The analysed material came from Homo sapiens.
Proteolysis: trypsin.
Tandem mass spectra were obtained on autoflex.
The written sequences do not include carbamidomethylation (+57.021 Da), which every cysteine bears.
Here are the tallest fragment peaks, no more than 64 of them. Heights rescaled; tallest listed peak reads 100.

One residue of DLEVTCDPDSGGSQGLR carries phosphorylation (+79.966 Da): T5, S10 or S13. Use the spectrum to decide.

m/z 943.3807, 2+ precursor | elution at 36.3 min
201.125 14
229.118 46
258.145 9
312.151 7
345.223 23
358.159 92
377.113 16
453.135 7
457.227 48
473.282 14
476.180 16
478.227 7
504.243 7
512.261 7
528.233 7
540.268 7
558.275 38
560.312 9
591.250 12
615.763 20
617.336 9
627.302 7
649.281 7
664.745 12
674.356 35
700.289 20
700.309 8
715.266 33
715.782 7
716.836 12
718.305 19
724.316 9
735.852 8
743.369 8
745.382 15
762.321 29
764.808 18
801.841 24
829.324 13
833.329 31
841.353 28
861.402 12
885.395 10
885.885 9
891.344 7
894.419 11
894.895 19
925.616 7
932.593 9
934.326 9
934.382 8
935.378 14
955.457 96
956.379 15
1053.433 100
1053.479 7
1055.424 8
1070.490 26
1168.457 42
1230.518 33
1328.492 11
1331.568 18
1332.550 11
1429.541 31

Ion(s) y5 at 560.312, y6 at 617.336 and y7 at 674.356: match for S10, no match for S13. Take b5 at 558.275, y10 at 1053.433 and y11 at 1168.457: this evidence fits S10 and not T5. The location is S10: DLEVTCDPDS[+79.9663]GGSQGLR.

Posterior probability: 99%
Explained peaks: 201.125 a2; 229.118 b2; 345.223 y3; 358.159 b3; 377.113 internal TCD; 457.227 b4; 473.282 y4; 476.180 internal VTCD; 478.227 y10-H3PO4^2; 540.268 b5-H2O; 558.275 b5; 560.312 y5; 615.763 y12-H3PO4^2; 617.336 y6; 664.745 y12^2; 674.356 y7; 700.289 b6-H2O; 715.266 y13^2; 718.305 b6; 743.369 y8-H3PO4; 764.808 y14^2; 829.324 y15^2; 833.329 b7; 841.353 y8; 934.382 p-H2O^2; 955.457 y10-H3PO4; 956.379 y9; 1053.433 y10; 1070.490 y11-H3PO4; 1168.457 y11; 1230.518 y12-H3PO4; 1328.492 y12; 1331.568 y13-H3PO4; 1429.541 y13